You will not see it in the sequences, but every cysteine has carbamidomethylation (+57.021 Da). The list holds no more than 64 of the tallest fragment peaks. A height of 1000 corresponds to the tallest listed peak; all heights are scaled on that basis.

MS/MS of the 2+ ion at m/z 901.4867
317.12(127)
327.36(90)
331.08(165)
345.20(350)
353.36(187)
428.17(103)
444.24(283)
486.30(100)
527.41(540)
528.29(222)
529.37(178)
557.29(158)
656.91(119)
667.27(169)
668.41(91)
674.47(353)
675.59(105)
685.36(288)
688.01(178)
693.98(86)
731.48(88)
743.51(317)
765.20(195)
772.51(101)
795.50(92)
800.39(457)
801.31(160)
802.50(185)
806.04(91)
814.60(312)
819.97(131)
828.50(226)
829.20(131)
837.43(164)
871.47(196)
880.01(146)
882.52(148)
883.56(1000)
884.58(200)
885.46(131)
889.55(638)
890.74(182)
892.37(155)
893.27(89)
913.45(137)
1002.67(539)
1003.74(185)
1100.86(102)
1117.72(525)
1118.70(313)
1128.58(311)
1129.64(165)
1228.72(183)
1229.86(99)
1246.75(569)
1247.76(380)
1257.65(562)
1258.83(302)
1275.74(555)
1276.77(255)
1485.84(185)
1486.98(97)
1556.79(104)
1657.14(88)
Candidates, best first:
  [-17.0265]-QTSQKEDISKFPIAVK (very strong, 99%)
Formula: C81H132N20O26
Calculated monoisotopic mass: 1800.9622 Da
Mass error: -1.8 ppm
Intensity explained: 62%
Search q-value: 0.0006
Protein: Peptide/nickel transport system substrate-binding protein (HNR31_003217, A0A7W0C114)
Protein's organism: Thermaerobacillus caldiproteolyticus
Order taken from the database: Q1-T2, S3-Q4, P12-I13
Explained peaks:
317.12,y3
428.17,b4
527.41,y5
667.27,b6-H2O
674.47,y6
675.59,y6 isotope
685.36,b6
688.01,y12++
795.50,y14++
800.39,b7
801.31,b7 isotope
802.50,y7
828.50,b15++
889.55,y8
890.74,y8 isotope
892.37,precursor-H2O++
913.45,b8
1002.67,y9
1003.74,y9 isotope
1117.72,y10
1118.70,y10 isotope
1128.58,b10
1129.64,b10 isotope
1228.72,y11-H2O
1229.86,y11-H2O isotope
1246.75,y11
1247.76,y11 isotope
1257.65,b11-H2O
1258.83,b11-H2O isotope
1275.74,b11
1276.77,b11 isotope
1485.84,b13
1486.98,b13 isotope
1556.79,b14

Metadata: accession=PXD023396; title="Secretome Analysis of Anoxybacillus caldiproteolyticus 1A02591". Species sampled: Thermaerobacillus caldiproteolyticus. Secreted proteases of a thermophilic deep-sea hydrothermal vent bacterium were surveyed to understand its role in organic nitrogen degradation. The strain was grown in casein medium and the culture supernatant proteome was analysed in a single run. Sample conditions: strain: 1A02591; material: culture supernatant (secretome); medium: casein medium (0.3% casein, 0.2% yeast extract, artificial seawater, pH 7.5); time: 12 h growth at 55°C; extract: TCA/acetone precipitated proteins, trypsin digest; genome: JAEILW000000000. Proteins were cut into peptides with trypsin. For these measurements the instrument was LTQ Orbitrap Elite and fragmentation was done by CID. Fragment tolerance: 0.5 m/z.